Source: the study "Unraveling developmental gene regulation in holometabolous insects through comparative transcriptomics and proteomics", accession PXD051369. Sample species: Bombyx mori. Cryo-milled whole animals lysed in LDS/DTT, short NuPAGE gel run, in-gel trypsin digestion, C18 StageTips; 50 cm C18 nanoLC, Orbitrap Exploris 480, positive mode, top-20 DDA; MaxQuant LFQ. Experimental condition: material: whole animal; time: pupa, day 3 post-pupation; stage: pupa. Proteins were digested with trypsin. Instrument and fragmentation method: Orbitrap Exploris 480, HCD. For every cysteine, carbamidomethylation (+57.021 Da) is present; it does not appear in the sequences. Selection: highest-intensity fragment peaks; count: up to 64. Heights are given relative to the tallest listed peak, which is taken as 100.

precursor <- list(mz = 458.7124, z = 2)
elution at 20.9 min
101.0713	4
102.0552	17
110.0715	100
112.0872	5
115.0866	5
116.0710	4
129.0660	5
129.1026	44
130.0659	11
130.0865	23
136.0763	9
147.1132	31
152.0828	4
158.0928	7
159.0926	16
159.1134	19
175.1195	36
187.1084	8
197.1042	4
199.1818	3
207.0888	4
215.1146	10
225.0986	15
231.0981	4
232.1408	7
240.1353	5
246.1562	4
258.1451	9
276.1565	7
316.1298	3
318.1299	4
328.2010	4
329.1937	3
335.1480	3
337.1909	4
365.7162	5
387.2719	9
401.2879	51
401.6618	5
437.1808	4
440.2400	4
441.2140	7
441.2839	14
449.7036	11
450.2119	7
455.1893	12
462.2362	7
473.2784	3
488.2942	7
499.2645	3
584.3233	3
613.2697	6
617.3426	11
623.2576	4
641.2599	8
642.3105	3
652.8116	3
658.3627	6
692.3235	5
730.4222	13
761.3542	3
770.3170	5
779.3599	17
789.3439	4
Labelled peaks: y1 +K (147.11), y2 +E (276.16), y3 +W (462.24), y5 +TE (692.32), y6 +S (779.36), b2 +HS (225.10), b4 +TE (455.19), b6 +WE (770.32), y1-18 (129.10), y1-17 (130.09), y2-18 (258.15), y6-18 (761.35), b2-18 (207.09), b4-18 (437.18), b5-18 (623.26), a2 (197.10), precursor-18^2 (449.70), internal-TE (231.10), internal-EW (316.13), internal-STE (318.13), immonium E (102.06), immonium H (110.07), immonium W (159.09)
Best match: HSTEWEK
Confidence: high, 99%
Lower-ranked matches: none close
Formula: C40H57N11O14
Theoretical neutral mass: 915.4086 Da
Precursor mass error: +1.7 ppm
Share of listed intensity explained: 51%
Taxon: Bombyx mori
Precursor neutral mass: 915.410 Da
Residues the ladder does not order: T3-E4